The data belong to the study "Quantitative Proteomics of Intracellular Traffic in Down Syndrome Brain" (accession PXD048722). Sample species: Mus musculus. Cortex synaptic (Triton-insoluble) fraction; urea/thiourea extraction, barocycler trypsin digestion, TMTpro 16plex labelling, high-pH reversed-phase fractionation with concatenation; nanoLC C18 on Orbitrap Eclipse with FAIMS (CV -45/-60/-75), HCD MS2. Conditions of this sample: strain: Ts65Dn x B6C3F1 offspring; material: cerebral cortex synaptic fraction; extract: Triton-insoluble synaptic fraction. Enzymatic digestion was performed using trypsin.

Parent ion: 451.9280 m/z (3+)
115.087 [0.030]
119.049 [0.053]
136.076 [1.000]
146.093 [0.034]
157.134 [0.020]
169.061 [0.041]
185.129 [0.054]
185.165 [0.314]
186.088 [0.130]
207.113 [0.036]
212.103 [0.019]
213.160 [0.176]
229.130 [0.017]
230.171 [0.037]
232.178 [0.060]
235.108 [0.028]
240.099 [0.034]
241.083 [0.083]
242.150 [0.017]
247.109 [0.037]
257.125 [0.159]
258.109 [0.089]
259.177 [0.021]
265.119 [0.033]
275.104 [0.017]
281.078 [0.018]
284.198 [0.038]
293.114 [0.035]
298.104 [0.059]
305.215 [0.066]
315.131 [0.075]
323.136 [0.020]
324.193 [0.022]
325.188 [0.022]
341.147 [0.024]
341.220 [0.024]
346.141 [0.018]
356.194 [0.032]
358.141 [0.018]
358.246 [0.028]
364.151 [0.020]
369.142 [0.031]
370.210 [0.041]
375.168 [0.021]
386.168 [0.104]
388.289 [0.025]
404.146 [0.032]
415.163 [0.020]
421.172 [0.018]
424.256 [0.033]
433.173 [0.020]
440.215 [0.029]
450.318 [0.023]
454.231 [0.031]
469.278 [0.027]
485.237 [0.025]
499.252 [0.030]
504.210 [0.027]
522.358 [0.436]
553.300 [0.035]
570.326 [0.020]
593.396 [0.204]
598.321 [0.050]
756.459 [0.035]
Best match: VLAGQEYAAK[TMTpro] [0.99]
PTMs: a TMTpro tag on K10
Formula: C55[13C]7H101N13[15N]2O18
Error: -0.2 ppm
Explained intensity: 76%
Bonds covered: 7 of 9
Organism: Mus musculus
Order not fixed by the main ion series: V1-L2, A9-K10
Matched peaks: y2 = 522.358, y3 = 593.396, y4 = 756.459, b2 = 213.160, b3 = 284.198, b4 = 341.220, b5 = 469.278, b6 = 598.321, a2 = 185.165, a6 = 570.326, int LA-CO = 157.134, int LA = 185.129, int GQ = 186.088, int YA-CO = 207.113, int YA = 235.108, int QE-H2O = 240.099, int LAG = 242.150, int AGQ = 257.125, int QE = 258.109, int EY-CO = 265.119, int EY-H2O = 275.104, int EY = 293.114, int GQE = 315.131, int EYA-H2O = 346.141, int EYA = 364.151, int LAGQ = 370.210, int AGQE = 386.168, int QEY = 421.172, Y immonium = 136.076, cleaved tag = 305.215